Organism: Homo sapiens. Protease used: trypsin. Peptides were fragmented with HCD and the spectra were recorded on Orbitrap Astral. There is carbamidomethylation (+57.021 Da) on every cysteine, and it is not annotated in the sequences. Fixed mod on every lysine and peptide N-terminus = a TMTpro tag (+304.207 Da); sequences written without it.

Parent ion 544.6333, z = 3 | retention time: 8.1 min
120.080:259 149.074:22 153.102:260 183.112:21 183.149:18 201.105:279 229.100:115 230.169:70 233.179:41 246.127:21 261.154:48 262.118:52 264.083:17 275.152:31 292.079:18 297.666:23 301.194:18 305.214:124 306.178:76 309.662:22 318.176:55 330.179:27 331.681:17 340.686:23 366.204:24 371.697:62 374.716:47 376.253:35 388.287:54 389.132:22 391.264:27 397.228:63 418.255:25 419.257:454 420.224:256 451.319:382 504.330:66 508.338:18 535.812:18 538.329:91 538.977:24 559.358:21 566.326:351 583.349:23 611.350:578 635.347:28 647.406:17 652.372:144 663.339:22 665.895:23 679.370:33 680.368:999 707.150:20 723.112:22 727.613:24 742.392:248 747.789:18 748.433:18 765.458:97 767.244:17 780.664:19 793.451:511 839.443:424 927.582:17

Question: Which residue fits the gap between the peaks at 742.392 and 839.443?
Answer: The step is 97.051; proline (P) has residue mass 97.053 and matches it.

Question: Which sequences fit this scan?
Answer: NFNLPMCK
Estimated confidence: 0.99

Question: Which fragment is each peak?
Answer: 120.080 [imm F], 201.105 [int(PM-CO)], 229.100 [int(PM)], 262.118 [int(FN)], 264.083 [int(MC-CO)], 292.079 [int(MC)], 297.666 [y2-NH3²⁺], 305.214 [tag ion], 306.178 [y2²⁺], 371.697 [y3²⁺], 389.132 [int(PMC)], 391.264 [a1], 419.257 [b1], 420.224 [y4²⁺], 451.319 [y1], 538.329 [a2], 566.326 [b2], 611.350 [y2], 652.372 [a3], 663.339 [b3-NH3], 680.368 [b3], 742.392 [y3], 765.458 [a4], 793.451 [b4], 839.443 [y4]

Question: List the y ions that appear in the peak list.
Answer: y1, y2, y3 and y4.

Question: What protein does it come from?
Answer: Succinyl-CoA:3-ketoacid coenzyme A transferase 1, mitochondrial (OXCT1, P55809), residues 229 to 236.

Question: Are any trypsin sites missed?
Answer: Count: 0.

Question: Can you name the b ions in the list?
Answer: b1, b2, b3 and b4.